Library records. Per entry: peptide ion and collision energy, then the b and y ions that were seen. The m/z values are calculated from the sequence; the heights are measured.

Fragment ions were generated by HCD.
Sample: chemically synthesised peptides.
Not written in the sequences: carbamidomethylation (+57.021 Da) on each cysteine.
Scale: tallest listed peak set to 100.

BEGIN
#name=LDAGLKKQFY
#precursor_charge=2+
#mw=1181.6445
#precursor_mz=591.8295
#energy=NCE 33
ion at 182.0812, 34 y1
ion at 229.1183, 100 b2
ion at 300.1554, 12 b3
ion at 329.1496, 34 y2
ion at 357.1768, 35 b4
ion at 413.7447, 9 y6^2+
ion at 427.7584, 9 b8^2+
ion at 442.2554, 34 y7^2+
ion at 470.2609, 12 b5
ion at 477.7740, 96 y8^2+
ion at 501.2926, 19 b9^2+
ion at 535.2875, 63 y9^2+
ion at 585.3031, 35 y4
ion at 713.3981, 41 y5
ion at 726.4509, 13 b7
ion at 826.4822, 30 y6
ion at 854.5094, 30 b8
ion at 883.5036, 23 y7
ion at 954.5407, 23 y8
ion at 1069.5676, 25 y9
END

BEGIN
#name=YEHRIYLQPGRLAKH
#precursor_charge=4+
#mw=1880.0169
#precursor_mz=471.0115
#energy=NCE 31
ion at 156.0768, 100 y1
ion at 284.1717, 1 y2
ion at 293.1132, 8 b2
ion at 293.6403, 6 b4^2+
ion at 312.7007, 2 y5^2+
ion at 350.1823, 6 b5^2+
ion at 389.7378, 12 y7^2+
ion at 430.1721, 2 b3
ion at 431.7140, 9 b6^2+
ion at 453.7670, 1 y8^2+
ion at 471.9177, 2 b11^3+
ion at 484.6246, 5 y12^3+
ion at 488.2560, 6 b7^2+
ion at 510.3091, 3 y9^2+
ion at 530.3110, 37 y13^3+
ion at 552.2853, 6 b8^2+
ion at 573.3251, 21 y14^3+
ion at 575.9897, 5 b14^3+
ion at 586.2732, 3 b4
ion at 591.8408, 2 y10^2+
ion at 624.3940, 7 y5
ion at 699.3573, 3 b5
ion at 726.4333, 4 y12^2+
ion at 778.4683, 9 y7
ion at 862.4206, 2 b6
ion at 975.5047, 3 b7
END

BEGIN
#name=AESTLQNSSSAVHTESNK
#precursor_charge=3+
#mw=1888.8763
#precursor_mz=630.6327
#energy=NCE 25
ion at 147.1128, 2 y1
ion at 201.0870, 52 b2
ion at 288.1190, 11 b3
ion at 348.1878, 4 y3
ion at 358.1721, 3 y6^2+
ion at 389.1667, 5 b4
ion at 443.2249, 2 y8^2+
ion at 477.2303, 2 y4
ion at 486.7409, 3 y9^2+
ion at 502.2508, 7 b5
ion at 530.2569, 5 y10^2+
ion at 573.7729, 12 y11^2+
ion at 578.2780, 5 y5
ion at 630.7944, 57 y12^2+
ion at 694.8237, 55 y13^2+
ion at 715.3369, 9 y6
ion at 751.3657, 39 y14^2+
ion at 801.8895, 24 y15^2+
ion at 814.4053, 2 y7
ion at 845.4056, 100 y16^2+
ion at 885.4424, 2 y8
ion at 909.9269, 3 y17^2+
ion at 972.4745, 3 y9
ion at 1059.5065, 3 y10
ion at 1146.5386, 3 y11
ion at 1260.5815, 4 y12
END

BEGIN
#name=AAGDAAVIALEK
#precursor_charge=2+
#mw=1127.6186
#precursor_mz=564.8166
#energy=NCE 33
ion at 143.0815, 100 b2
ion at 147.1128, 11 y1
ion at 200.1030, 23 b3
ion at 276.1554, 18 y2
ion at 315.1299, 58 b4
ion at 386.1670, 20 b5
ion at 389.2395, 20 y3
ion at 457.2041, 9 b6
ion at 460.2766, 37 y4
ion at 573.3607, 39 y5
ion at 669.3566, 2 b8
ion at 672.4291, 31 y6
ion at 743.4662, 30 y7
ion at 814.5033, 15 y8
ion at 929.5302, 4 y9
ion at 986.5517, 14 y10
END

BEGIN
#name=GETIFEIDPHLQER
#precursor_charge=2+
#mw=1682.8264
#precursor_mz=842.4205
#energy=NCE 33
ion at 175.1190, 4 y1
ion at 187.0713, 11 b2
ion at 288.1190, 30 b3
ion at 304.1616, 3 y2
ion at 401.2031, 4 b4
ion at 432.2201, 7 y3
ion at 504.2671, 2 y8^2+
ion at 545.3042, 5 y4
ion at 548.2715, 2 b5
ion at 568.7884, 2 y9^2+
ion at 642.3226, 10 y10^2+
ion at 677.3141, 3 b6
ion at 682.3631, 3 y5
ion at 698.8646, 2 y11^2+
ion at 749.3884, 1 y12^2+
ion at 779.4158, 100 y6
ion at 894.4428, 20 y7
ion at 1007.5269, 16 y8
ion at 1136.5695, 20 y9
ion at 1283.6378, 29 y10
ion at 1396.7219, 2 y11
END

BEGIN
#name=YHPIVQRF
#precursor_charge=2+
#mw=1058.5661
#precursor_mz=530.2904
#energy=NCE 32
ion at 166.0863, 1 y1
ion at 301.1295, 53 b2
ion at 380.2292, 4 y6^2+
ion at 448.7587, 4 y7^2+
ion at 549.3143, 4 y4
ion at 662.3984, 3 y5
ion at 759.4512, 100 y6
END

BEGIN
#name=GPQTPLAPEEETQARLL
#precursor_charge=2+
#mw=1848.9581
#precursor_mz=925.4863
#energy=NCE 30
ion at 155.0815, 8 b2
ion at 283.1401, 13 b3
ion at 384.1878, 31 b4
ion at 401.2871, 2 y3
ion at 472.3242, 3 y4
ion at 593.3091, 7 y10^2+
ion at 594.3246, 5 b6
ion at 600.3828, 1 y5
ion at 628.8277, 4 y11^2+
ion at 665.3617, 19 b7
ion at 701.4304, 6 y6
ion at 733.8961, 20 y13^2+
ion at 784.4199, 7 y14^2+
ion at 830.4730, 6 y7
ion at 859.9390, 1 b16^2+
ion at 896.9756, 2 y16^2+
ion at 959.5156, 5 y8
ion at 1088.5582, 2 y9
ion at 1185.6110, 100 y10
ion at 1256.6481, 24 y11
ion at 1369.7322, 8 y12
ion at 1466.7849, 78 y13
ion at 1567.8326, 9 y14
ion at 1695.8912, 2 y15
END

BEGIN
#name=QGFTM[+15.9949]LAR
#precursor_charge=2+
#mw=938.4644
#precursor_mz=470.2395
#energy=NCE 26
ion at 175.1190, 42 y1
ion at 186.0873, 17 b2
ion at 246.1561, 67 y2
ion at 253.6414, 2 y4^2+
ion at 304.1653, 49 y5^2+
ion at 333.1557, 13 b3
ion at 359.2401, 100 y3
ion at 377.6995, 28 y6^2+
ion at 406.2102, 1 y7^2+
ion at 506.2755, 81 y4
ion at 607.3232, 82 y5
ion at 754.3916, 41 y6
ion at 811.4131, 30 y7
END

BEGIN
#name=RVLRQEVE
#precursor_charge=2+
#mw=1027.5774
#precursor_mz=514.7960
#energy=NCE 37
ion at 148.0604, 28 y1
ion at 247.1288, 17 y2
ion at 256.1768, 6 b2
ion at 263.1846, 17 b4^2+
ion at 327.2139, 8 b5^2+
ion at 391.7352, 100 b6^2+
ion at 441.2694, 18 b7^2+
ion at 504.2300, 2 y4
ion at 525.3620, 13 b4
ion at 660.3311, 7 y5
ion at 773.4152, 29 y6
ion at 872.4836, 30 y7
END

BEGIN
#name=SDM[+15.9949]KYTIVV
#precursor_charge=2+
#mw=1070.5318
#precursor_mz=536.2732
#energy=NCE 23
ion at 118.0863, 22 y1
ion at 203.0663, 3 b2
ion at 217.1547, 45 y2
ion at 350.1017, 2 b3
ion at 371.6574, 2 b6^2+
ion at 428.1995, 16 b7^2+
ion at 477.7337, 23 b8^2+
ion at 641.2599, 4 b5
ion at 722.4447, 2 y6
ion at 742.3076, 16 b6
ion at 855.3917, 100 b7
ion at 869.4801, 4 y7
ion at 954.4601, 31 b8
END

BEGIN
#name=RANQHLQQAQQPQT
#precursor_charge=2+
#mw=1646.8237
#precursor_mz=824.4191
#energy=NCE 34
ion at 120.0655, 2 y1
ion at 228.1455, 2 b2
ion at 248.1241, 19 y2
ion at 342.1884, 4 b3
ion at 345.1768, 100 y3
ion at 424.7279, 27 b7^2+
ion at 470.2470, 11 b4
ion at 473.2354, 5 y4
ion at 488.7572, 43 b8^2+
ion at 524.2758, 44 b9^2+
ion at 588.3051, 35 b10^2+
ion at 607.3059, 25 b5
ion at 652.3344, 33 b11^2+
ion at 700.8607, 2 b12^2+
ion at 720.3900, 33 b6
ion at 764.8900, 4 b13^2+
ion at 848.4485, 29 b7
ion at 976.5071, 20 b8
ion at 1047.5443, 21 b9
ion at 1175.6028, 43 b10
ion at 1303.6614, 71 b11
END